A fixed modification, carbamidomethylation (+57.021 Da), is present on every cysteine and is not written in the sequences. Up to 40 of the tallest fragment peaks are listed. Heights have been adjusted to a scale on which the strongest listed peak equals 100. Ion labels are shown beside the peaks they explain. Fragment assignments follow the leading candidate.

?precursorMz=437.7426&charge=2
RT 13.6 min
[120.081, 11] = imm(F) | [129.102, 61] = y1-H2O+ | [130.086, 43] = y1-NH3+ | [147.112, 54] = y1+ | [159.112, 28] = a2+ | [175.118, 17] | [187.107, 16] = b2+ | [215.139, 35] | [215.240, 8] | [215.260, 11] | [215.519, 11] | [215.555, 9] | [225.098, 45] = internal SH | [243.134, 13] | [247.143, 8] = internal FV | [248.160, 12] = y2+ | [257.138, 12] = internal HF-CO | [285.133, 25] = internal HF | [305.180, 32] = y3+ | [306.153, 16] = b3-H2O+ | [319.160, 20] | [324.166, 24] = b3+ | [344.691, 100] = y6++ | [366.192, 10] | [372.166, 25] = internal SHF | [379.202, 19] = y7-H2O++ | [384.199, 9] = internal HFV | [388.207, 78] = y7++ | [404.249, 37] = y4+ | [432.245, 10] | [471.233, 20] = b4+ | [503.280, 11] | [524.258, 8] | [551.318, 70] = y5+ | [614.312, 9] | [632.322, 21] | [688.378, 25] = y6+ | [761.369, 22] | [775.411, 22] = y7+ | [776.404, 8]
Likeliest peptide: VSHFVGTK (almost certain)
Molecular formula: C40H63N11O11; Monoisotopic mass: 873.4709 Da; Intensity explained: 78%; Backbone bonds with an ion: 7 of 7; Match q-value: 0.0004; Measured neutral mass: 873.471 Da; Peptide ends: one end was not made by the enzyme; Order not fixed by the main ion series: none

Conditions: Species: Mus musculus. Sample details: material: prostate tissue small extracellular vesicles; extract: ultracentrifugation with iodixanol density cushion. Protease: trypsin. Instrument: Q Exactive HF, HCD.